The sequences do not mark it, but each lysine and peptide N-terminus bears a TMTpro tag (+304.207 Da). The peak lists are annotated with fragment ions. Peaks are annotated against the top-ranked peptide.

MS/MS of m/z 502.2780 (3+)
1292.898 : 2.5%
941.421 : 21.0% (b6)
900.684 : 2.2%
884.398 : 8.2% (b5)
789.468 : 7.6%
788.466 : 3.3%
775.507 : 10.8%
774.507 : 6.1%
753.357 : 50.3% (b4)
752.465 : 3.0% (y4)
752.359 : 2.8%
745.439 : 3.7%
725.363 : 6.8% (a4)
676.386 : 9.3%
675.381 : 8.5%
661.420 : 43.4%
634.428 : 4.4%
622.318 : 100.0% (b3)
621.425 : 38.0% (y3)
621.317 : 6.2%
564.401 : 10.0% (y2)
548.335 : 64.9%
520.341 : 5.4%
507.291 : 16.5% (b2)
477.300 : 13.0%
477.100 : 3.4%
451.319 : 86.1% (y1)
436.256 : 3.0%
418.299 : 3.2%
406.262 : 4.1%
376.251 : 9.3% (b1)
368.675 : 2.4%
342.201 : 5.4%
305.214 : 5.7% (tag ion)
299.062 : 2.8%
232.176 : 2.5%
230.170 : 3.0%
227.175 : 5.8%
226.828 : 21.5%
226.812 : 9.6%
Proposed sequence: AMDMMGIK, probability 99%
Modified residues: only the fixed ones
Matched intensity: 58%
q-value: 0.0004
Source protein: Fumarate hydratase class II (fumC, Q6MNE0)
Position in protein: 117-124
Organism: Bdellovibrio bacteriovorus
Observed mass: 1503.812 Da
Order taken from the database: none

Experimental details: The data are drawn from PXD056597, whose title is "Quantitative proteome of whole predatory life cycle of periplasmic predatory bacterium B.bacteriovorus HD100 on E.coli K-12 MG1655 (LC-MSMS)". The biological material was derived from Bdellovibrio bacteriovorus HD100. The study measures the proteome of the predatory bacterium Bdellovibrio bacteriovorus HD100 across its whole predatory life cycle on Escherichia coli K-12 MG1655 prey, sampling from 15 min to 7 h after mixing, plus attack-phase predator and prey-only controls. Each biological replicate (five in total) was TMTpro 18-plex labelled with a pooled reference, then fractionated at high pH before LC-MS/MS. Recorded for this sample: strain: HD100 and K-12 MG1655; material: cell pellet; genotype: wild type; medium: Ca/HEPES buffer. Protease used: trypsin. The instrument in this experiment was Orbitrap Fusion Lumos.